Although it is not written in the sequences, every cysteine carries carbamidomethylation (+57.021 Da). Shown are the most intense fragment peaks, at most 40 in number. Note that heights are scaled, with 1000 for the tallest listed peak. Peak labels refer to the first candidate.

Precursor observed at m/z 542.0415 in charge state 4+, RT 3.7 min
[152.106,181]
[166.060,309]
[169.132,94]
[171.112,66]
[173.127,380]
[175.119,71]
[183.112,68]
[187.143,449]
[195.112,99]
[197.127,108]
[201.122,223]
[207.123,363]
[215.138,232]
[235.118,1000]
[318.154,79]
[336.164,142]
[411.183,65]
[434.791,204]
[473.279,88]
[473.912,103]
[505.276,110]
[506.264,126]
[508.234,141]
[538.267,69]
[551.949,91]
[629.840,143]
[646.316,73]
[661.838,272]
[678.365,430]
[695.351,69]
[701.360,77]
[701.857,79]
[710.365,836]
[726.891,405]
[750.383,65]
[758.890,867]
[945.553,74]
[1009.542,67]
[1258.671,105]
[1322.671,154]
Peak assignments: 538.267 is y4, 1009.542 is y8, 505.276 is y8^2, 1322.671 is y11 +PTD, 661.838 is y11^2, 710.365 is y12^2 +P, 473.912 is y12^3, 758.890 is y13^2 +P, 506.264 is y13^3, 551.949 is y14^3 +H, 215.138 is b2 +LT, 473.279 is y8-64^2, 1258.671 is y11-64, 629.840 is y11-64^2, 678.365 is y12-64^2, 701.360 is y12-18^2, 701.857 is y12-17^2, 726.891 is y13-64^2, 750.383 is y13-17^2, 197.127 is b2-18, 187.143 is a2, 173.127 is TV-28 internal, 183.112 is TV-18 internal, 195.112 is PP internal, 201.122 is TV internal, 207.123 is PH-28 internal, 235.118 is PH internal, 318.154 is TPH-18 internal, 336.164 is TPH internal, 411.183 is PPTD internal, 508.234 is PPPTD internal
Possible peptides:
  LTVTPHPPPTDTTLRPM(+15.99)FK [0.90]
Elemental formula: C98H157N25O28S | Precursor mass error: +0.8 ppm | Intensity explained: 87% | Neutral mass: 2164.137 Da | Order not fixed by the main ion series: L1-T2, V3-P5, P9-D11, T12-R15, P16-K19

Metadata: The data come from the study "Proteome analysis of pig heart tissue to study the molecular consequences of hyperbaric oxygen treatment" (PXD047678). The sample was sourced from Sus scrofa domesticus. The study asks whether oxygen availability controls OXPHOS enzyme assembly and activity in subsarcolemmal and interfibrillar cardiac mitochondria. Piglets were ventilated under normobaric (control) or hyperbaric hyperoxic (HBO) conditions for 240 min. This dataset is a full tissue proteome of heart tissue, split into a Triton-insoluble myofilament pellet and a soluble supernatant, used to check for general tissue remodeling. Sample details: material: heart tissue (left ventricle); treatment: control (normobaric ventilation); extract: Triton X-100 soluble supernatant. Digestion enzyme: trypsin. Instrument = Q Exactive; fragmentation = HCD.